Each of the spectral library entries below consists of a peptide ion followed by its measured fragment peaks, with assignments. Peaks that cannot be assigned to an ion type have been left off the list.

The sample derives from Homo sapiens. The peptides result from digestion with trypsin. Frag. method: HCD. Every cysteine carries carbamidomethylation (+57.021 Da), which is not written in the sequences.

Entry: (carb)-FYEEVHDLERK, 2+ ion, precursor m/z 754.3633
[110.071,337] imm(H)
[120.081,618] imm(F)
[129.102,258] y1-H2O+
[130.086,103] y1-NH3+
[136.076,999] imm(Y)
[147.113,216] y1+
[163.087,588] a1+
[191.081,355] b1+
[253.093,94] int HD
[259.092,216] int EE
[265.118,121] int YE-CO
[293.113,272] int YE
[303.214,172] y2+
[354.145,277] b2+
[422.156,225] int YEE
[483.188,155] b3+
[545.341,395] y4+
[660.367,445] y5+
[797.428,732] y6+
[896.496,344] y7+
[1025.537,322] y8+
[1154.581,258] y9+
Reliability: very high, 99%